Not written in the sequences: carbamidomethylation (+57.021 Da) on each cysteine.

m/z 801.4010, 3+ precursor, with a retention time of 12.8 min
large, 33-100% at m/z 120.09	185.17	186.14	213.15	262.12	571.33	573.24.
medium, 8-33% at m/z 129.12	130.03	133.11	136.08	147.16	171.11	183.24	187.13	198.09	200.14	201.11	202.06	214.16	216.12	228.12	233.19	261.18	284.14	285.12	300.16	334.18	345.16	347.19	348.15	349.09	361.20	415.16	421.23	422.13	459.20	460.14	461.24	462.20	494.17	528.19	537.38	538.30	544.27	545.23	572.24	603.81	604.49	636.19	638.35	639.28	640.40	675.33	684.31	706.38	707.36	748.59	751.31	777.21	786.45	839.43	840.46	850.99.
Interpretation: QSFNIIFGECPYCSKPITLK (prob. 90%)
Modifications: only the fixed ones
Elemental formula: C109H168N26O31S2
Monoisotopic mass: 2401.1810 Da
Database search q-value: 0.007
Precursor neutral mass: 2401.181 Da
Ions assigned:
- imm F, 120.09
- y(1)-H2O, 129.12
- imm Y, 136.08
- y(1), 147.16
- b(2)-H2O, 198.09
- b(2), 216.12
- b(3)-H2O, 345.16
- y(3), 361.20
- b(4)-H2O, 459.20
- b(4)-NH3, 460.14
- y(5), 571.33
- b(5)-NH3, 573.24
- y(10)^2, 603.81
- y(12)^2, 748.59
- y(13)^2, 777.21
- y(7), 786.45

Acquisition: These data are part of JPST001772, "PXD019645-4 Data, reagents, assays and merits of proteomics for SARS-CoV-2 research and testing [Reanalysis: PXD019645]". The peptides come from proteins digested with trypsin. Data were collected on Orbitrap Fusion Lumos. Fragment m/z values are accurate only to about 0.5.